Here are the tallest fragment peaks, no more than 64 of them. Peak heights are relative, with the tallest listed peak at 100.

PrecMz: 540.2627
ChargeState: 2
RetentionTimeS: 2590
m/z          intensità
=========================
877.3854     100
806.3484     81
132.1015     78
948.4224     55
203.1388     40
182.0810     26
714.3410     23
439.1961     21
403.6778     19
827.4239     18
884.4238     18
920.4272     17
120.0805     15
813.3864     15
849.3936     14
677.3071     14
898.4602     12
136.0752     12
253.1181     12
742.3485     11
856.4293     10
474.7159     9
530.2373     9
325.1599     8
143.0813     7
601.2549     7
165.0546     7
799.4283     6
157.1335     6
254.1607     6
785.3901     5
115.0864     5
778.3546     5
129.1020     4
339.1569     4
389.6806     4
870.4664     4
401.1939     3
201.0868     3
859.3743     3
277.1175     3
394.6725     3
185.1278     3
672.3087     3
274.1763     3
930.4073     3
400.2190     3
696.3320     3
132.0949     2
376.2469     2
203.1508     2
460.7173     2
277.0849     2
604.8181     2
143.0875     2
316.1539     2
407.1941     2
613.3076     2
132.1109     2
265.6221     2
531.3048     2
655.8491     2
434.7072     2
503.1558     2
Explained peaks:
115.09  internal AA-CO
120.08  imm. F
132.10  y1
143.08  internal AA
185.13  y2-H2O
201.09  internal EA
203.14  y2
254.16  b2
265.62  b4(2+)
274.18  y3
277.08  internal M[Oxidation]E
277.12  internal EF
339.16  b5(2+)
394.67  b6-H2O(2+)
401.19  b3
403.68  b6(2+)
439.20  b7(2+)
474.72  b8(2+)
530.24  b4
613.31  b5-CH4SO
677.31  b5
742.35  b6-CH4SO
778.35  a6
806.35  b6
813.39  b7-CH4SO
849.39  a7
859.37  b7-H2O
877.39  b7
884.42  b8-CH4SO
920.43  a8
930.41  b8-H2O
948.42  b8
Proposed sequence: RPM[Oxidation]EFEAAL, 0.99
Modifications: oxidation on M3
Molecular formula: C47H74N12O15S
Mass error: -0.8 ppm
Backbone bonds with an ion: 7 of 8
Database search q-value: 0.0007
Taxon: Homo sapiens

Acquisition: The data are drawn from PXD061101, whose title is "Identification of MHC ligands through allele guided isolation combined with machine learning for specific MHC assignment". The sample is from Homo sapiens. The study tests how the acetonitrile concentration used to elute MHC class I ligands from C18 cartridges changes which ligands are recovered, including modified peptides and allele-specific ligands. Immunoprecipitated MHC eluates from one cell line lysate were split and eluted with 5%, 20%, 35%, 50% acetonitrile or a sequential mix. The data also support a new MHC class I ligand prediction algorithm. Conditions of this sample: strain: LP-1; material: cell line MHC class I immunopeptides; extract: 50% acetonitrile C18 elution. No protease was added before measurement. MS instrument: Q Exactive | fragmentation: HCD.